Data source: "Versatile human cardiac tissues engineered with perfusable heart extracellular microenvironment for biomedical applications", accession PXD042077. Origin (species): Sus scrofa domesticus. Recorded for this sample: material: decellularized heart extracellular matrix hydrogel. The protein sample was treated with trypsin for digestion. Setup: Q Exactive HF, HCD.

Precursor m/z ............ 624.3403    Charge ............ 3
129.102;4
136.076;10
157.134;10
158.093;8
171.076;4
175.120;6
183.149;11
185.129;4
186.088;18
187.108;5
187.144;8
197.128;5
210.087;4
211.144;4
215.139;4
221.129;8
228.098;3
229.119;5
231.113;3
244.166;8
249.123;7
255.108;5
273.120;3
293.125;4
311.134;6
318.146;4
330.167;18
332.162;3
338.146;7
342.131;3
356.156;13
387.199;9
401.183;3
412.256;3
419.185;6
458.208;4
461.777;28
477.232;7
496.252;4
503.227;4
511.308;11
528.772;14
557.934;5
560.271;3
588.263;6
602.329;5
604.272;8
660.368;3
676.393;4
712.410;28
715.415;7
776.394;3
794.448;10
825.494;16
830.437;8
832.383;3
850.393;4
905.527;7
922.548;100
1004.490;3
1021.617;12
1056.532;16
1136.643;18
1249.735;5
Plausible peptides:
1. [+57.0215]-AGSTFTIDVPISGRPAPK: likely
Explained peaks:
- 129.102: y1-18
- 158.093: a2
- 183.149: int PI-28
- 186.088: b2
- 187.144: int TI-28
- 197.128: int VP
- 211.144: int PI
- 215.139: int TI
- 221.129: int TF-28
- 229.119: int ID
- 231.113: int TF-18
- 244.166: y2
- 249.123: int TF
- 255.108: b3-18
- 273.120: b3
- 330.167: int TID
- 356.156: b4-18
- 412.256: y4
- 461.777: y9^2
- 477.232: int FTID
- 503.227: b5-18
- 511.308: y10^2
- 604.272: b6-18
- 712.410: y7
- 825.494: y8
- 832.383: b8-18
- 850.393: b8
- 905.527: y9-17
- 922.548: y9
- 1021.617: y10
- 1136.643: y11
- 1249.735: y12